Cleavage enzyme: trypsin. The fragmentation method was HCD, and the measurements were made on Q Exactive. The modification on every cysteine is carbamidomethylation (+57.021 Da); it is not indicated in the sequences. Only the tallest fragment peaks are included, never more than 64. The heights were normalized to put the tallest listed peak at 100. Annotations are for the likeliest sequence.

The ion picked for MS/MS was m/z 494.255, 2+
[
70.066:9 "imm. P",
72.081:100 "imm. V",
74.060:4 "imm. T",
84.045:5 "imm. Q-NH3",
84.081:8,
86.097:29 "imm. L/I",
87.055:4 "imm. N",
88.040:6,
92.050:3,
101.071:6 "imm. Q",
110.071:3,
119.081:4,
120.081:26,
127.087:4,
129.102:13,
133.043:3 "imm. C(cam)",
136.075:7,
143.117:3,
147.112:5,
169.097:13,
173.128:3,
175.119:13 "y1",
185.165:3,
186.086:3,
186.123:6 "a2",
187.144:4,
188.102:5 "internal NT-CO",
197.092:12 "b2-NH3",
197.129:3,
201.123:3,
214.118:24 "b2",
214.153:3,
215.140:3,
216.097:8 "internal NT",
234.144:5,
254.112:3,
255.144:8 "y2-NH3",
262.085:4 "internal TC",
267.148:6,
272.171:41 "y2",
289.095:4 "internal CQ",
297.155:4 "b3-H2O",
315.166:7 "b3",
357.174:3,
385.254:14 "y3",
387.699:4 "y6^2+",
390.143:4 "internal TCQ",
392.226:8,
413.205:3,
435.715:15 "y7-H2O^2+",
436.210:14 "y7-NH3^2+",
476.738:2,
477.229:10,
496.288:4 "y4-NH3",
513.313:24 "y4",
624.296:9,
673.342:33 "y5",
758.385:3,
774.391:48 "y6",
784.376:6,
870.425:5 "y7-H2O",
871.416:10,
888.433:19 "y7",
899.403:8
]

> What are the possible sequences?
VNTCQLPR
Estimated confidence: very strong

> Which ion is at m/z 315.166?
m/z 315.166 is labelled b3, which refers to the first 3 residues (VNT), charge 1+.